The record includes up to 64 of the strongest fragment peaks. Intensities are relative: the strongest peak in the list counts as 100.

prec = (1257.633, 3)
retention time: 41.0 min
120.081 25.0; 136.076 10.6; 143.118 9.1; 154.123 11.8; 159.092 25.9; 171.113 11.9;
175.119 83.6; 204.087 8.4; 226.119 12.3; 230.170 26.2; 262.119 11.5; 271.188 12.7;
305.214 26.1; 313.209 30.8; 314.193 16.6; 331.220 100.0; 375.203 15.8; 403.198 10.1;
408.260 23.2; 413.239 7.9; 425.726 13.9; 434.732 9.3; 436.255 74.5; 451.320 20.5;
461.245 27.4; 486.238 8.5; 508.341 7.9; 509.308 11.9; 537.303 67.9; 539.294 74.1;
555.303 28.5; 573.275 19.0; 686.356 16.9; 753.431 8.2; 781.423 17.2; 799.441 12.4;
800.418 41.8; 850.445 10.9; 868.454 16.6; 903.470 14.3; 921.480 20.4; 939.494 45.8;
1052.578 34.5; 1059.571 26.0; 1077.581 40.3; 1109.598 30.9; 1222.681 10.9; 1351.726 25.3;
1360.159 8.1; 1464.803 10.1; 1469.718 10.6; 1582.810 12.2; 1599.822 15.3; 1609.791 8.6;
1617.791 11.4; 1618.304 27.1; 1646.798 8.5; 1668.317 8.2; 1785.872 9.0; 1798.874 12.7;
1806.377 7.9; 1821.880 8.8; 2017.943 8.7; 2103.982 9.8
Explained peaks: 175.12: y1 +R | 331.22: y2 +R | 1077.58: y9 | 539.29: y9²⁺ | 1599.82: y13 | 800.42: y13²⁺ | 1360.16: y23²⁺ | 1617.79: y28²⁺ | 1668.32: y29²⁺ +T | 436.26: b1 +(+304.21)-M | 537.30: b2 +T | 781.42: b4 +PF | 868.45: b5 +S | 939.49: b6 +A | 1052.58: b7 +I | 1109.60: b8 +G | 1222.68: b9 +L | 1351.73: b10 +E | 1464.80: b11 +L | 1798.87: b29²⁺ | 313.21: y2-H2O | 314.19: y2-NH3 | 486.24: y4-NH3 | 573.28: y5-NH3 | 686.36: y6-NH3 | 799.44: y7-NH3 | 1059.57: y9-H2O | 1469.72: y12-NH3 | 1582.81: y13-NH3 | 2103.98: y18-NH3 | 850.45: b5-H2O | 921.48: b6-H2O | 408.26: a1 | 509.31: a2 | 753.43: a4 | 143.12: internal IG-CO | 171.11: internal IG | 262.12: internal NF | 375.20: internal NFI | 403.20: internal PFSA | 413.24: internal IGLE | 120.08: F immonium | 159.09: W immonium | 305.21: cleaved tag | 1618.30: y28²⁺ isotope
Interpretation: (+304.21)-MTPFSAIGLELWSMTSDIFFDNFIISGDRR (strong)
Mods: a TMTpro tag on the N-terminus; Chemical formula: C166[13C]7H261N39[15N]2O49S2; Calculated monoisotopic mass: 3769.8809 Da; Intensity explained: 82%; Bonds covered: 14 of 29; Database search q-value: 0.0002; Protein: Calnexin (Canx, P35564); Taxon: Mus musculus; Precursor neutral mass: 3769.877 Da

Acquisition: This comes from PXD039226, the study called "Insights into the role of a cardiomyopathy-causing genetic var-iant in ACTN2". Derived from Mus musculus. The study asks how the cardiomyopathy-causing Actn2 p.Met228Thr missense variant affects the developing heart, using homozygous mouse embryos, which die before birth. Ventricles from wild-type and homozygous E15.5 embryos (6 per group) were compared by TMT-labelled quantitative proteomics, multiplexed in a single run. Cleaved with trypsin. MS/MS acquired on Q Exactive HF.